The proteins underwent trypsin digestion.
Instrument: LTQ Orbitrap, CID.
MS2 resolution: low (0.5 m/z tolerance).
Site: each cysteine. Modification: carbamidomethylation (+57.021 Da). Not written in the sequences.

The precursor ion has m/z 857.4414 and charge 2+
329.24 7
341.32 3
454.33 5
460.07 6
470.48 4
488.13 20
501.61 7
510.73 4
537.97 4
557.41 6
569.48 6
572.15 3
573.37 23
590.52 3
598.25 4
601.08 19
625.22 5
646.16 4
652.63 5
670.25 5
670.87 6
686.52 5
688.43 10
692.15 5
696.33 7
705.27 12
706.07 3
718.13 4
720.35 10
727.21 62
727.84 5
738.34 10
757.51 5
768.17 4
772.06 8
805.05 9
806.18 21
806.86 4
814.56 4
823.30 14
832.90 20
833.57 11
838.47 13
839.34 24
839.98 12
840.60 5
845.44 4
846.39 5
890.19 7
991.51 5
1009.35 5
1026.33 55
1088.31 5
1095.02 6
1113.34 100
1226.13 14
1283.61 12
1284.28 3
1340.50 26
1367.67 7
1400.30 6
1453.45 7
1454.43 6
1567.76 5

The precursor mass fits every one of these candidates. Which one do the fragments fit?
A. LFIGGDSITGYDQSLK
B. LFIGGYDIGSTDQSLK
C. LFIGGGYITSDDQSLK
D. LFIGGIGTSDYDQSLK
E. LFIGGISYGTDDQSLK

E; LFIGGISYGTDDQSLK.

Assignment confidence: near certain
Ions assigned: 705.27: y6, 806.18: y7, 1026.33: y9, 1113.34: y10, 1283.61: y12, 1340.50: y13, 670.87: y13^2+, 1453.45: y14, 727.21: y14^2+, 488.13: b5, 601.08: b6, 688.43: b7, 1367.67: b13, 1567.76: b15, 572.15: y5-H2O, 846.39: y8-NH3, 670.25: b7-H2O, 991.51: b10-H2O, 460.07: a5, 573.37: a6, 823.30: a8, 706.07: y6 isotope